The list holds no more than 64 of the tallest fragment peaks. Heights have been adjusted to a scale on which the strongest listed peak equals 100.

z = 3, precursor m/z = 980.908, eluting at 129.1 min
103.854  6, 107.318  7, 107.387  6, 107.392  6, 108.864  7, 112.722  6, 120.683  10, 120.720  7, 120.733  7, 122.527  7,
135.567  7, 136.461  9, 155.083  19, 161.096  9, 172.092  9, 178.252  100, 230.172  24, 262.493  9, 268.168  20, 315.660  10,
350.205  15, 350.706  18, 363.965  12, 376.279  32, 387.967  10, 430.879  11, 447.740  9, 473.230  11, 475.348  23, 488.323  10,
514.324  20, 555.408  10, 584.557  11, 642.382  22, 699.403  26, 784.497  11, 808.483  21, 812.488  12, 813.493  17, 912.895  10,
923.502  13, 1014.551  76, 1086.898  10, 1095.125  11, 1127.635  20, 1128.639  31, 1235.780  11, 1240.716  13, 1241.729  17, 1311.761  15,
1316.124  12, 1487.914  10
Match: (tmt)-QGVQGISDLIAVPGLINLDFADVK(tmt), confident
Modifications: a TMT 6/10/11-plex tag on the N-terminus and a TMT 6/10/11-plex tag on K24
Bond coverage: 11 of 23
Order not shown by the fragments: Q1-V3, S7-D8, V12-D19, F20-D22
Matched peaks: 1014.551: b8, 376.279: y1, 699.403: b5, 230.172: intact tag, 475.348: y2, 642.382: b4, 808.483: y5, 514.324: b3, 1127.635: b9, 268.168: internal AVP, 1241.729: b10 13C, 1311.761: b11, 1240.716: b10, 812.488: b6, 784.497: a6

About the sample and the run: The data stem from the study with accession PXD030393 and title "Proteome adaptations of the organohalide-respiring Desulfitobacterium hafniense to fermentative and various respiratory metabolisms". The sample is from Desulfitobacterium hafniense DCB-2. Experimental condition: strain: DCB-2; material: cells; extract: OFF-Gel peptide fraction; fraction: 01. The protease here was trypsin. MS2 spectra: HCD, acquired on Orbitrap Fusion Lumos.